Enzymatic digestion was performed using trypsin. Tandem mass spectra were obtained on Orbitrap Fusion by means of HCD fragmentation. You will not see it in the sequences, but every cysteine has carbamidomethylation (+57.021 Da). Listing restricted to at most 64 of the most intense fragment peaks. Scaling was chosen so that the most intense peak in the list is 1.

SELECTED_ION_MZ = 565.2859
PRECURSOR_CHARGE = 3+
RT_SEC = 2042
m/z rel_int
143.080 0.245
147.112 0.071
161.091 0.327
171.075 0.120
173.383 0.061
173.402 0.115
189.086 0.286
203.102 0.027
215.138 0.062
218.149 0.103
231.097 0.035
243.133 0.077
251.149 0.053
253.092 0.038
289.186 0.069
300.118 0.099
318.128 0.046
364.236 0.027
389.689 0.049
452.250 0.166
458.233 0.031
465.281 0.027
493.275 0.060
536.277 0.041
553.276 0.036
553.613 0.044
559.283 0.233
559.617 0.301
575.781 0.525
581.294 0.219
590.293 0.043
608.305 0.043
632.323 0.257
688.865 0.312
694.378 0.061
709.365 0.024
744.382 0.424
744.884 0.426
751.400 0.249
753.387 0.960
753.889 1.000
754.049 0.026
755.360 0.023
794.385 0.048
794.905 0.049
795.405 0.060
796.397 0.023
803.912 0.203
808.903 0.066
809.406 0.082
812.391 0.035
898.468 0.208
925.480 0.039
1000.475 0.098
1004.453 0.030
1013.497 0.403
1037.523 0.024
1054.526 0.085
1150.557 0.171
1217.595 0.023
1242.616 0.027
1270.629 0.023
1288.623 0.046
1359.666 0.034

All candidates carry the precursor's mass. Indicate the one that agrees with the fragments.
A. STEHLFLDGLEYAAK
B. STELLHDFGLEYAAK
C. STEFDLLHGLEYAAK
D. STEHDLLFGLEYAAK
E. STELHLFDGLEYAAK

B, i.e. STELLHDFGLEYAAK. Matches (b and y ions) = 14 for A, 18 for B, 14 for C, 16 for D and 16 for E.

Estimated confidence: 99%
Ions assigned:
147.112,y1
218.149,y2
289.186,y3
452.250,y4
581.294,y5
694.378,y6
751.400,y7
898.468,y8
1013.497,y9
1150.557,y10
575.781,y10^2+
632.323,y11^2+
688.865,y12^2+
753.387,y13^2+
803.912,y14^2+
536.277,y14^3+
189.086,b2
318.128,b3
1000.475,b9
744.382,y13-H2O^2+
794.905,y14-H2O^2+
795.405,y14-NH3^2+
171.075,b2-H2O
300.118,b3-H2O
389.689,b7-H2O^2+
161.091,a2
559.283,prec-H2O^3+
559.617,prec-NH3^3+
143.080,int. AA
203.102,int. TE-CO
215.138,int. EL-CO
231.097,int. TE
243.133,int. EL
251.149,int. LH
253.092,int. HD
364.236,int. LLH
493.275,int. ELLH
744.884,y13-H2O^2+ iso1
753.889,y13^2+ iso1